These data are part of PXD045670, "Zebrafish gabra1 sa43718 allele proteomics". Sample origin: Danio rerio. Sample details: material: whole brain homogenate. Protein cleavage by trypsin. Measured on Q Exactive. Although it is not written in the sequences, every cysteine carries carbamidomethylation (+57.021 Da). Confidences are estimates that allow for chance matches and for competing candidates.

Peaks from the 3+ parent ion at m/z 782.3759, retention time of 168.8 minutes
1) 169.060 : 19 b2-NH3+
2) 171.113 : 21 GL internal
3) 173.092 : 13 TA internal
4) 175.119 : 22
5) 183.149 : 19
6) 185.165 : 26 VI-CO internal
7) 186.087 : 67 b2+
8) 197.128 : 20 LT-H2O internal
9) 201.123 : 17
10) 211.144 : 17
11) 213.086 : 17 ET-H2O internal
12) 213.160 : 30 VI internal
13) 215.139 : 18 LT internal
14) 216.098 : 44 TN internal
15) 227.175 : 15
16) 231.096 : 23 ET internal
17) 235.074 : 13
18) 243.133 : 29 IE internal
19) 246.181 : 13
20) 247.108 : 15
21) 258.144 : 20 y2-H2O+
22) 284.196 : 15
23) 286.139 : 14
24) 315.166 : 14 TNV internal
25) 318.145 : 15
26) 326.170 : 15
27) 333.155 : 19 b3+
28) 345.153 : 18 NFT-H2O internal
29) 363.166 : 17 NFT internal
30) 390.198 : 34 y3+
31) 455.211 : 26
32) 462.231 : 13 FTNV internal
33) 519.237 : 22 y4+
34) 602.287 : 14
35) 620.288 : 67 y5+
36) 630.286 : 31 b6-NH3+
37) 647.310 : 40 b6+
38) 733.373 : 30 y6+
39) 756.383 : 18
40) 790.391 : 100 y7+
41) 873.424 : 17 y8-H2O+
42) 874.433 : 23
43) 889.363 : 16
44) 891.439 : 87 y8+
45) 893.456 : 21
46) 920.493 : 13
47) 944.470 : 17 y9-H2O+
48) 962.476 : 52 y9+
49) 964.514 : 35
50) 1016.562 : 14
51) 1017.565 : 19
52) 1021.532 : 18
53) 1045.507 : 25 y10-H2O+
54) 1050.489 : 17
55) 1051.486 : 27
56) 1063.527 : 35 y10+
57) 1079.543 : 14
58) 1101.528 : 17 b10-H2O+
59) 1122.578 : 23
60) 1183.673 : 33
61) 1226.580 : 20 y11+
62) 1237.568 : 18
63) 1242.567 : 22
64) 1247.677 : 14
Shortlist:
1) ANFTNVIETEYTATGLTENEK | 0.99
Modified residues: none
Share of listed intensity explained: 64%
Cleavages seen: 12 of 20
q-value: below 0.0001
Protein: Titin isoform X1 (ttn.1, A0AC58GHJ4)
Position in protein: 16813-16833
Measured neutral mass: 2344.106 Da